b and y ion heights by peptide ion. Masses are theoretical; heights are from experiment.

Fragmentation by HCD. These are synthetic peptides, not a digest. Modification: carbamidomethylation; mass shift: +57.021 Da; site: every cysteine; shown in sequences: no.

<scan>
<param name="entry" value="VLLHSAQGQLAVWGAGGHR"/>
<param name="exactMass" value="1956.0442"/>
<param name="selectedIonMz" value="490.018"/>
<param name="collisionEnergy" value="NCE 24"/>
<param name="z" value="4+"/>
<mz_array>175.119 213.160 249.133 277.643 341.854 369.199 370.683 375.219 420.217 426.221 455.736 467.759 497.258 512.278 524.301 544.610 554.279 559.819 576.307 582.305 604.818 619.999 621.372 740.359 747.882 749.430 766.423 806.452 839.427 910.464 934.510 1118.632</mz_array>
<intensity_array>109 217 65 109 130 109 696 152 326 435 478 435 174 457 348 130 1000 196 87 304 304 217 109 783 174 196 87 130 174 109 457 109</intensity_array>
<annotation>"y1" "b2" "y5++" "y6++" "y10+++" "y3" "y7++" "b7++" "y8++" "y4" "y9++" "b9++" "y5" "y10++" "b10++" "y16+++" "y6" "b11++" "y11++" "y17+++" "y12++" "y18+++" "b6" "y7" "y15++" "b7" "b15++" "b8" "y8" "y9" "b9" "b11"</annotation>
</scan>

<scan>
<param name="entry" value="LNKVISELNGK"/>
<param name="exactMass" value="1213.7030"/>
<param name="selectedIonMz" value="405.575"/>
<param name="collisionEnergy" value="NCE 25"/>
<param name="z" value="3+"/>
<mz_array>147.113 204.134 216.134 228.134 318.177 324.172 328.211 356.229 380.714 392.732 431.261 455.298 494.295 551.317 560.304 568.382 647.336 760.420 784.456 859.488 987.583</mz_array>
<intensity_array>50 200 40 150 270 60 30 190 20 20 500 580 240 230 270 150 1000 100 80 110 20</intensity_array>
<annotation>"y1" "y2" "y4++" "b2" "y3" "y6++" "b6++" "b3" "y7++" "b7++" "y4" "b4" "y9++" "y10++" "y5" "b5" "y6" "y7" "b7" "y8" "y9"</annotation>
</scan>

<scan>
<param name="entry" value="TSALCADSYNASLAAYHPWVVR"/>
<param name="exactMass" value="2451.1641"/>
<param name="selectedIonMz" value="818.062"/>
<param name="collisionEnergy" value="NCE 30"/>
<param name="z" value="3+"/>
<mz_array>175.119 189.087 260.124 274.187 373.208 373.256 397.227 514.277 533.239 549.796 559.335 604.276 606.338 649.854 656.388 685.372 742.394 793.447 806.335 823.926 867.442 924.955 956.510 960.474 1027.547 1040.489 1097.031 1098.584 1211.668 1298.700 1369.738 1483.781</mz_array>
<intensity_array>208 189 1000 76 302 38 19 19 57 57 57 76 38 113 943 94 132 490 19 132 226 264 358 434 377 453 76 490 170 226 76 57</intensity_array>
<annotation>"y1" "b2" "b3" "y2" "b4" "y3" "y6++" "y8++" "b5" "y9++" "y4" "b6" "y10++" "y11++" "y5" "y12++" "y13++" "y6" "b8" "y14++" "y15++" "y16++" "y7" "y17++" "y8" "y18++" "y19++" "y9" "y10" "y11" "y12" "y13"</annotation>
</scan>

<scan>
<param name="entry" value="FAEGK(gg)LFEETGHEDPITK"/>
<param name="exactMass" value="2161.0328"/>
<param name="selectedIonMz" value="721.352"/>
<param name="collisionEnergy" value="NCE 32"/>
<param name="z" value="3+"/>
<mz_array>147.113 219.113 248.160 348.155 361.245 405.177 420.217 448.727 458.297 499.251 563.772 573.324 628.294 647.315 701.828 758.370 760.399 839.426 852.879 879.439 896.447 907.950 972.471 997.495 1007.989 1008.471 1126.537 1255.580 1402.649 1515.733</mz_array>
<intensity_array>250 610 630 90 30 30 100 30 1000 110 50 120 90 110 240 240 90 130 90 90 200 180 90 170 70 80 120 140 160 70</intensity_array>
<annotation>"y1" "b2" "y2" "b3" "y3" "b4" "y7++" "y8++" "y4" "y9++" "y10++" "y5" "y11++" "b5" "y12++" "y13++" "b6" "y7" "b14++" "y14++" "y8" "y15++" "y16++" "y9" "y17++" "b17++" "y10" "y11" "y12" "y13"</annotation>
</scan>

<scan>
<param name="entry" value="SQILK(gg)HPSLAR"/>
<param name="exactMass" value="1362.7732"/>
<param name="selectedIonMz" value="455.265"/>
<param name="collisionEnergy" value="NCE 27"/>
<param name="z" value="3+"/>
<mz_array>175.119 216.098 246.156 272.166 329.182 340.696 359.240 446.272 461.764 518.307 543.325 574.849 680.384 821.463 922.522 1035.606</mz_array>
<intensity_array>20 490 10 190 70 80 20 90 340 520 500 1000 300 30 60 10</intensity_array>
<annotation>"y1" "b2" "y2" "y5++" "b3" "y6++" "y3" "y4" "y7++" "y8++" "y5" "y9++" "y6" "b6" "y7" "y8"</annotation>
</scan>

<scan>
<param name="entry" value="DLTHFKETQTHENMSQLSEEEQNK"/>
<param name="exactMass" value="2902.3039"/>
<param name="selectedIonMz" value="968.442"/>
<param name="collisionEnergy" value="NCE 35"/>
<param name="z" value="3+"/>
<mz_array>147.113 229.118 261.156 330.166 389.214 467.225 518.257 614.293 647.299 669.826 734.347 742.388 776.342 791.368 851.870 856.888 863.374 871.431 900.404 964.434 972.479 976.458 1020.976 1064.492 1081.469 1100.537 1104.517 1129.013 1145.516 1191.549 1193.534 1201.585 1322.589 1338.644</mz_array>
<intensity_array>340 400 970 150 280 1000 410 530 450 300 410 140 190 750 100 300 610 130 270 430 70 330 140 120 60 130 80 90 70 290 80 160 90 70</intensity_array>
<annotation>"y1" "b2" "y2" "b3" "y3" "b4" "y4" "b5" "y5" "b11++" "b12++" "b6" "y6" "b13++" "y14++" "b14++" "y7" "b7" "b15++" "b16++" "b8" "y8" "b17++" "b18++" "y18++" "b9" "y9" "b19++" "y19++" "y10" "b20++" "b10" "y11" "b11"</annotation>
</scan>

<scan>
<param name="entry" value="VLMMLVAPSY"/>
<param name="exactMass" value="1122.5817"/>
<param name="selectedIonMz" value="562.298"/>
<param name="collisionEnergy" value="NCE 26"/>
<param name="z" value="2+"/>
<mz_array>182.081 213.160 269.113 344.200 366.166 437.203 475.241 588.325 687.393 758.430 911.437</mz_array>
<intensity_array>350 160 180 140 760 1000 180 370 260 120 90</intensity_array>
<annotation>"y1" "b2" "y2" "b3" "y3" "y4" "b4" "b5" "b6" "b7" "y8"</annotation>
</scan>

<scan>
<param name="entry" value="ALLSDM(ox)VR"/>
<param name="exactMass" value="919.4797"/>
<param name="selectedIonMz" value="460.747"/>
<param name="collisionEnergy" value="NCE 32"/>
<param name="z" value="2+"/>
<mz_array>175.119 185.128 274.187 298.213 368.687 421.223 536.250 623.282 736.366 849.450</mz_array>
<intensity_array>80 580 30 30 60 110 200 1000 790 10</intensity_array>
<annotation>"y1" "b2" "y2" "b3" "y6++" "y3" "y4" "y5" "y6" "y7"</annotation>
</scan>

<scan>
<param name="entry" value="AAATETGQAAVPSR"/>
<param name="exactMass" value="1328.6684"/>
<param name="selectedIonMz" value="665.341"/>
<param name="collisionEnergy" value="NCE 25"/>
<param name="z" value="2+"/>
<mz_array>143.081 175.119 214.119 262.151 315.166 359.204 444.209 458.272 508.262 529.309 545.257 558.786 594.304 600.346 602.278 728.405 730.337 785.426 801.374 872.411 886.474 971.479 1015.517 1116.564 1187.601</mz_array>
<intensity_array>50 20 60 10 80 1000 60 210 10 170 40 70 50 170 10 90 70 320 80 130 370 220 200 110 40</intensity_array>
<annotation>"b2" "y1" "b3" "y2" "b4" "y3" "b5" "y4" "y10++" "y5" "b6" "y11++" "y12++" "y6" "b7" "y7" "b8" "y8" "b9" "b10" "y9" "b11" "y10" "y11" "y12"</annotation>
</scan>

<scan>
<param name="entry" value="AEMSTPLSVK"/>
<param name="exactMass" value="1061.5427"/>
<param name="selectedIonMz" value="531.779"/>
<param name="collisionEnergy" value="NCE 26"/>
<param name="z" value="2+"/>
<mz_array>147.113 201.087 246.181 332.127 333.213 419.159 431.739 543.350 644.398 731.430 862.470 991.513</mz_array>
<intensity_array>40 790 20 70 50 30 130 370 200 660 1000 20</intensity_array>
<annotation>"y1" "b2" "y2" "b3" "y3" "b4" "y8++" "y5" "y6" "y7" "y8" "y9"</annotation>
</scan>

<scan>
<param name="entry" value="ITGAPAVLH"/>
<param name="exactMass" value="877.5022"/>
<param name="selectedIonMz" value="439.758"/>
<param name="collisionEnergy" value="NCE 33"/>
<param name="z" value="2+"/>
<mz_array>156.077 215.139 268.663 269.161 272.160 304.182 343.198 368.229 439.266 440.250 511.287 536.319 607.356 610.356 664.378 765.425</mz_array>
<intensity_array>1000 250 150 590 70 20 30 180 120 30 20 570 40 60 270 220</intensity_array>
<annotation>"y1" "b2" "y5++" "y2" "b3" "y6++" "b4" "y3" "y4" "b5" "b6" "y5" "y6" "b7" "y7" "y8"</annotation>
</scan>